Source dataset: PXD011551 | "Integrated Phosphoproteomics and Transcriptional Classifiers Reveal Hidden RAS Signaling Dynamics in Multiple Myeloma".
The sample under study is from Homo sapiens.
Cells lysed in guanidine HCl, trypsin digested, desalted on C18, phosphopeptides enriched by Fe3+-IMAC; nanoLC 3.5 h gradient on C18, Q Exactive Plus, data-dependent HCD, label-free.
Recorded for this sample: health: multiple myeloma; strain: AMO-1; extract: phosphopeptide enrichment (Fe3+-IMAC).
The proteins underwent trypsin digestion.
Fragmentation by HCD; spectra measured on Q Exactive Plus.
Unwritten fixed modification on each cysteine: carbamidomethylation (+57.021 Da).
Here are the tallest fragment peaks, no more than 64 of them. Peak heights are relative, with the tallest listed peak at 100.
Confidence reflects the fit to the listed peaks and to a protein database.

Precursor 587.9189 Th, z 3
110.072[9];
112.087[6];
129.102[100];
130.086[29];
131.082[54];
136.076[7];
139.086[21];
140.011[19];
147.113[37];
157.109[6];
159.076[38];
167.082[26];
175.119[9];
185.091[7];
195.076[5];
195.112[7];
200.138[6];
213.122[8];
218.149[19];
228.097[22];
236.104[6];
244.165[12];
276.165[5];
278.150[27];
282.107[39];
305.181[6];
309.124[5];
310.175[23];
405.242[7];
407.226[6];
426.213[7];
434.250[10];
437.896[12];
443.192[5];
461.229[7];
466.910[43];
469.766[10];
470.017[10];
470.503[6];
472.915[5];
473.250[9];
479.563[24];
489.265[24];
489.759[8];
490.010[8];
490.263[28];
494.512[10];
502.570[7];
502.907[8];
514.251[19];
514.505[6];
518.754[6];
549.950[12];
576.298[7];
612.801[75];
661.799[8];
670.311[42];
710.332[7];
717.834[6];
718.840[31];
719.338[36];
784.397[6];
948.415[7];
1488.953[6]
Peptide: SAS[Phospho]PDYNRTNSPSSAK (strong, 95%)
Modified residues: phosphorylation on S3
Chemical formula: C68H109N22O31P
Error: -1.0 ppm
Share of listed intensity explained: 53%
Protein's organism: Homo sapiens
Order not shown by the fragments: S1-A2, Y6-N10, P12-S13
Fragment annotation: y1-H2O at 129.10, y11^2 at 612.80, a2 at 131.08, y12^2 at 670.31, b2 at 159.08, y1 at 147.11, y13^2 13C at 719.34, y13^2 at 718.84, y1-NH3 at 130.09, y5 at 489.27, y13^3 at 479.56, b3-H3PO4 at 228.10, y2 at 218.15, y12-NH3^2 at 661.80, y13-NH3^2 at 710.33, Y immonium at 136.08, y6 at 576.30, R-NH3 immonium at 112.09, y3 at 305.18, y2-H2O at 200.14